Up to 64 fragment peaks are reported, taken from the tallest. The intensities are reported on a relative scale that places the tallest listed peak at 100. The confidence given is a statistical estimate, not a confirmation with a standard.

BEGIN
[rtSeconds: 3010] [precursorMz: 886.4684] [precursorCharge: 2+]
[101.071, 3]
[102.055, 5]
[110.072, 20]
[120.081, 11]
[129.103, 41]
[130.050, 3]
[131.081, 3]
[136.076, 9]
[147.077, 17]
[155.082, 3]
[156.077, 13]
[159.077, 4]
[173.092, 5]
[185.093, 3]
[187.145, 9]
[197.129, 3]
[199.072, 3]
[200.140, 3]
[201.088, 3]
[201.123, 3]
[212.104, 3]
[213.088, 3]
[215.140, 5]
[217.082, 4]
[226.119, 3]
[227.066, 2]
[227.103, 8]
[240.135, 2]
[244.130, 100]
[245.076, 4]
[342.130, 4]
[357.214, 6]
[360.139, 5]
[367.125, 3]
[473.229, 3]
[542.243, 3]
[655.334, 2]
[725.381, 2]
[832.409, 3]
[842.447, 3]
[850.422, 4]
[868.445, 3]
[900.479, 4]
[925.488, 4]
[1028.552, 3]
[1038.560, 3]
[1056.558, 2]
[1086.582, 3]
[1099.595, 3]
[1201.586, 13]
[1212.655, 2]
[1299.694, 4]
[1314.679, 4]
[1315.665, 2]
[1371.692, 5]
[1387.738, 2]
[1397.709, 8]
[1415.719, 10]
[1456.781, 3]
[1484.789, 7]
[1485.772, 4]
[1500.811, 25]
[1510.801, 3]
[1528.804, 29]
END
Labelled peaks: 101.071: Q immonium, 130.050: y(1)-NH3, 147.077: y(1), 187.145: internal LT-CO, 197.129: internal LT-H2O, 199.072: internal TD-H2O, 201.123: internal IS, 215.140: internal LT, 217.082: internal TD, 226.119: y(2)-H2O, 227.103: b(2)-H2O, 244.130: y(2), 342.130: b(3)-H2O, 357.214: y(3), 360.139: b(3), 473.229: b(4), 542.243: b(5)-H2O, 655.334: b(6)-H2O, 900.479: b(8), 1028.552: y(8), 1099.595: y(9), 1201.586: b(10), 1299.694: y(11), 1314.679: b(11), 1397.709: b(12)-H2O, 1415.719: b(12), 1500.811: a(13), 1510.801: b(13)-H2O, 1528.804: b(13)
ID: [+42.0106]-TTDISLARWDLTLPQ (0.99)
Chemical formula: C79H126N20O26
Calculated mass: 1770.9152 Da
Error: +4.0 ppm
Explained intensity: 60%
Species: Diaphorina citri
Observed mass: 1770.922 Da
Order not fixed by the main ion series: T1-D3, S5-L6, W9-D10

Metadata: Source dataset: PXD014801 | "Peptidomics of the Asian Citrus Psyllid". Taxon: Diaphorina citri. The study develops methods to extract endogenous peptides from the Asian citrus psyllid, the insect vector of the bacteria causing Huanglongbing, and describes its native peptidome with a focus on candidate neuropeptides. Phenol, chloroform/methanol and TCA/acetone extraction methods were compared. The samples were not digested with a protease. The data come from Orbitrap Fusion Lumos.